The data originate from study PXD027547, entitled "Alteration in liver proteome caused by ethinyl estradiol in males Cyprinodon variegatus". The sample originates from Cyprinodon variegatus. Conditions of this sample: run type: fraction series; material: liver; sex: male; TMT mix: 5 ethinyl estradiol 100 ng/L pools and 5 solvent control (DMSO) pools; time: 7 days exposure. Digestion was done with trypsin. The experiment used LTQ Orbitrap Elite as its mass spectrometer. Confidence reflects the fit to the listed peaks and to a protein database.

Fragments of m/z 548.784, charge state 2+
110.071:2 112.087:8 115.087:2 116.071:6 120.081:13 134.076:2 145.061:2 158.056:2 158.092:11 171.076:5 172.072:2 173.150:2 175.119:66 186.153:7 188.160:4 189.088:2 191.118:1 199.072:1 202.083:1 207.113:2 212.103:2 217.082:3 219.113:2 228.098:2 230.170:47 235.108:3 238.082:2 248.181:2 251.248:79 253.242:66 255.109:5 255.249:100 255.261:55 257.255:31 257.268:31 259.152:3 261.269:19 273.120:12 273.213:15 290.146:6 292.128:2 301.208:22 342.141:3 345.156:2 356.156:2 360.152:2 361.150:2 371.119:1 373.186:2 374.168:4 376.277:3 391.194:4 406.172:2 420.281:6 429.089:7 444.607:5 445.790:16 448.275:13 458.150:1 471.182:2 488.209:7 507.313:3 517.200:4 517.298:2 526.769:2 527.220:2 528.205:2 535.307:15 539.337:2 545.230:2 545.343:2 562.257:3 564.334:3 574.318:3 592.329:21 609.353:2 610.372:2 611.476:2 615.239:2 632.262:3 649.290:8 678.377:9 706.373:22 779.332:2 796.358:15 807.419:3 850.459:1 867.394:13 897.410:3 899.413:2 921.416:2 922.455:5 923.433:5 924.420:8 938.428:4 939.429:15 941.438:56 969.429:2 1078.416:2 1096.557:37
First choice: (+229.16)-AFSGNTDR, 99%
Modifications: a TMT 6/10/11-plex tag on the N-terminus; Chemical formula: C43[13C]4H74N13[15N]O16; Explained intensity: 39%; Cleavages seen: 7 of 7; Neutral mass: 1095.553 Da
Matched peaks: 175.12: y_1, 230.17: cleaved tag, 1096.56: p, 301.21: b_1, 706.37: b_5, 592.33: b_4, 535.31: b_3, 796.36: y_7, 273.21: a_1, 120.08: immonium F, 448.28: b_2, 273.12: y_2-NH3, 158.09: y_1-NH3, 678.38: a_5, 649.29: y_6, 112.09: immonium R-NH3, 488.21: y_4-NH3, 290.15: y_2, 420.28: a_2, 922.46: b_7, 374.17: y_3-NH3, 391.19: y_3, 562.26: y_5, 807.42: b_6, 632.26: y_6-NH3, 507.31: a_3, 564.33: a_4, 574.32: b_4-H2O, 360.15: internal-SGNT, 779.33: y_7-NH3, 406.17: internal-FSGN, 292.13: internal-FSG, 545.23: y_5-NH3, 517.30: b_3-H2O, 373.19: y_3-H2O